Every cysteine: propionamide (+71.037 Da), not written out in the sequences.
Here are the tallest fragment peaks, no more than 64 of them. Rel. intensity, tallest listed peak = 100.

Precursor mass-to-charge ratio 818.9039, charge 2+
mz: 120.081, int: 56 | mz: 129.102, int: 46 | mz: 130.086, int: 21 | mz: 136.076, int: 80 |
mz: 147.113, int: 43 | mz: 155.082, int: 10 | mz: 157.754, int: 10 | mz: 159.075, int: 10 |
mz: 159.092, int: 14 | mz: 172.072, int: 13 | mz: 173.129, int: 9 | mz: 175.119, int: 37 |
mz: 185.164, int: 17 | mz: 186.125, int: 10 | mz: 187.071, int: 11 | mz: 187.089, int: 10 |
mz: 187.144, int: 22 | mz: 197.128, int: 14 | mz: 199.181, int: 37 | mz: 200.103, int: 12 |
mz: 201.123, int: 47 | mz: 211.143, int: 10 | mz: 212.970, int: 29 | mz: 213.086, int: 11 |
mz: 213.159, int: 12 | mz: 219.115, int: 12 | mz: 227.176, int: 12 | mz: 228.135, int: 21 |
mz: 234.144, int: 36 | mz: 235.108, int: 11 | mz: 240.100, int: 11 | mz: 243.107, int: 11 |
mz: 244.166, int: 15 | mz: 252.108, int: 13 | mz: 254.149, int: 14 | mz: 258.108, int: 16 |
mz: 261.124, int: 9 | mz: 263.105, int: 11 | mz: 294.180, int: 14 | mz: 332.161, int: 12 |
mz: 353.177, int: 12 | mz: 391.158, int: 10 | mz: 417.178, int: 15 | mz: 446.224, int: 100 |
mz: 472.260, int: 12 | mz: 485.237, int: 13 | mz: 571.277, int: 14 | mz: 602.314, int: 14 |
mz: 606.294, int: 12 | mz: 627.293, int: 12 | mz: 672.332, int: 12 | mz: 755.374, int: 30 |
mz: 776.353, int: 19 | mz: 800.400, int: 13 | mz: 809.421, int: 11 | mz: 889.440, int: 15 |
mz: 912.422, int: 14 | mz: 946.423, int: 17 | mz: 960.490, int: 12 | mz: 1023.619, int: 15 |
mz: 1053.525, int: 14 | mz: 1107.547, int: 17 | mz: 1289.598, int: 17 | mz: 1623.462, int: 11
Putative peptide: ILDGMFAICGVPDSK (prob. 99%)
Mods: only the fixed ones
Formula: C72H117N17O22S2
Precursor mass error: -4.2 ppm
Matched intensity: 37%
Bond coverage: 9 of 14
Residues the ladder does not order: D3-M5, G10-V11, P12-D13
Peak annotations:
120.081 immonium F
129.102 y1-H2O
130.086 y1-NH3
147.113 y1
199.181 a2
227.176 b2
234.144 y2
254.149 internal GVP
417.178 internal LDGM
446.224 y4
602.314 y6
776.353 y7
889.440 y8
960.490 y9
1107.547 y10

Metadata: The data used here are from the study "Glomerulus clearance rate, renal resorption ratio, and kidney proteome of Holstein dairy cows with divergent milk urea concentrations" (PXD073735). Sampled organism(s): Bos taurus. The sample was digested using trypsin. Instrument of acquisition: Q Exactive HF.